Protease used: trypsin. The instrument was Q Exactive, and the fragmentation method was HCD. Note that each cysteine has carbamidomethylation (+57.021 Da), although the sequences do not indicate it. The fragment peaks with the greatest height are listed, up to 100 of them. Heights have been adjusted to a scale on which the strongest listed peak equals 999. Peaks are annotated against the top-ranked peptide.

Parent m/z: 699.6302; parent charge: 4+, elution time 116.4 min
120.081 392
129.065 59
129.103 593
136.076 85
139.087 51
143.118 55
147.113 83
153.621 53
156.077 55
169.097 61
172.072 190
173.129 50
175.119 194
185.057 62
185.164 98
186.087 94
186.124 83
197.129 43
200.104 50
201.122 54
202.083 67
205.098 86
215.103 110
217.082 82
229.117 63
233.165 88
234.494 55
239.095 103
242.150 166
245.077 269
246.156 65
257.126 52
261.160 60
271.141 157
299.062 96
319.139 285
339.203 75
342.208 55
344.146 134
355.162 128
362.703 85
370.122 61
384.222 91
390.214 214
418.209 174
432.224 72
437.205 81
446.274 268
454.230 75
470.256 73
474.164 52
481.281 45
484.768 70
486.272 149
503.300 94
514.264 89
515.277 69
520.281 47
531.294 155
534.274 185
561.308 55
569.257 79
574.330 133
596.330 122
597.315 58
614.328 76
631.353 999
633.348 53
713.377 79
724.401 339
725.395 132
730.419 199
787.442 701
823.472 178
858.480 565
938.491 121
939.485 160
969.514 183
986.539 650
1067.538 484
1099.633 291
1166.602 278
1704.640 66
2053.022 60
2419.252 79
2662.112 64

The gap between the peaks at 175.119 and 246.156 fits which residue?
A residue mass of 71.037, that of alanine (A), matches the observed gap of 71.037.

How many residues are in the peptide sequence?
It has 27 residues.

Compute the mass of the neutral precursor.
That works out to 2794.492 Da: (m/z − 1.00728) × 4.

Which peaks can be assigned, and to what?
175.119 → y(1)+
246.156 → y(2)+
446.274 → y(4)+
574.330 → y(5)+
631.353 → y(6)+
730.419 → y(7)+
787.442 → y(8)+
858.480 → y(9)+
986.539 → y(10)+
1099.633 → y(11)+
129.065 → b(2)+
242.150 → b(3)+
724.401 → b(7)+
362.703 → b(7)++
823.472 → b(8)+
938.491 → b(9)+
1067.538 → b(10)+
534.274 → b(10)++
1166.602 → b(11)+
969.514 → b(18)++
342.208 → y(3)-NH3+
614.328 → y(6)-NH3+
484.768 → y(10)-H2O++
2419.252 → b(24)-H2O+
172.072 → GN internal
173.129 → SL-CO internal
186.087 → GQ internal
200.104 → QA internal
201.122 → SL internal
205.098 → FG internal
215.103 → VD internal
217.082 → DE-CO internal
229.117 → EV internal
233.165 → IF-CO internal
245.077 → DE internal
257.126 → QAG internal
261.160 → IF internal
271.141 → GNV internal
319.139 → FGN internal
344.146 → VDE internal
355.162 → PEQ internal
384.222 → GNVI internal
418.209 → FGNV internal
432.224 → IFGN internal
454.230 → PEQV internal
569.257 → PEQVD internal
120.081 → imm(F)

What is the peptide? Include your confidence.
AGIKPEQVDEVIFGNVIQAGVGQSLAR [secure, 99%]

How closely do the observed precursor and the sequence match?
The computed m/z is 699.6317; the error is therefore -2.2 ppm.

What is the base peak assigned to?
The peak at m/z 631.353 comes from y(6)+, that is, the last 6 residues (GQSLAR), charge 1+.

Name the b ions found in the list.
b2, b3, b7, b8, b9, b10, b11 and b18.

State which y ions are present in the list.
y1, y2, y4, y5, y6, y7, y8, y9, y10 and y11.